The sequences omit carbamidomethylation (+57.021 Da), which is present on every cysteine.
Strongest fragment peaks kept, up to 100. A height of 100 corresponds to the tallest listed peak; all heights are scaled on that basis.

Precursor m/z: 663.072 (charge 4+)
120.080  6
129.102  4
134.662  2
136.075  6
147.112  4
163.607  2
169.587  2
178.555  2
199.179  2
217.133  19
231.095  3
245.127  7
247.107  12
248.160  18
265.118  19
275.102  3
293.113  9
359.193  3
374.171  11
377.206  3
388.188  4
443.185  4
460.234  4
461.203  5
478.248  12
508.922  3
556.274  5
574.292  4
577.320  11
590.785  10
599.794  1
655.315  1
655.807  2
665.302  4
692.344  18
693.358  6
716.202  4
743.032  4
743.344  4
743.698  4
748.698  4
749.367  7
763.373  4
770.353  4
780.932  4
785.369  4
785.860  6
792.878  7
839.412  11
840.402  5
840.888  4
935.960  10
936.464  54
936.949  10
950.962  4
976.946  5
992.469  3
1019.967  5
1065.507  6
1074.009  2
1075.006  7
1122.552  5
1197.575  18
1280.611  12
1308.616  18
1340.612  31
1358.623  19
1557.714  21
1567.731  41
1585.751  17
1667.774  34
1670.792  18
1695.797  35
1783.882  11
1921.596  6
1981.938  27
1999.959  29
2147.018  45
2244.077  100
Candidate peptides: {"EYLPFESLILDLNQPFDVTETK with a calcium ion in place of two protons (+37.947 Da); the site is not settled": 0.90}
From protein: Small ribosomal subunit protein uS9 (rpsI, P66645) | Protein's organism: Staphylococcus aureus | Neutral mass: 2648.259 Da
Peaks accounted for: y19 at 2244.077 | y8 at 936.464 | y18 at 2147.018 | b13-H2O at 1567.731 | b14-H2O at 1695.797 | b11-H2O at 1340.612 | y17 at 1999.959 | y17-H2O at 1981.938 | y13 at 1557.714 | internal PF-CO at 217.133 | a2 at 265.118 | b11 at 1358.623 | y6 at 692.344 | y2 at 248.160 | y14 at 1670.792 | b13 at 1585.751 | y4 at 478.248 | y7 at 839.412 | y5 at 577.320 | internal PFE at 374.171 | y15 at 1783.882 | y16^2 at 935.960 | b2 at 293.113 | internal PF at 245.127 | immonium F at 120.080 | immonium Y at 136.075 | y18-NH3^2 at 1065.507 | y19^2 at 1122.552 | internal PFES at 461.203 | y1 at 147.112 | y4-H2O at 460.234 | y1-H2O at 129.102 | y13-H2O^2 at 770.353 | b3-H2O at 388.188 | internal PFESL at 574.292 | y3-H2O at 359.193 | b2-H2O at 275.102 | y3 at 377.206 | y18^2 at 1074.009

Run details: organism=Staphylococcus aureus. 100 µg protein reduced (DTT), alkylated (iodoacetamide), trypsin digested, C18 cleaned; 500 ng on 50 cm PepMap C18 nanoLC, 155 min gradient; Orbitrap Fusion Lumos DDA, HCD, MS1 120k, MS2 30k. The proteins underwent trypsin digestion. For these measurements the instrument was Orbitrap Fusion Lumos.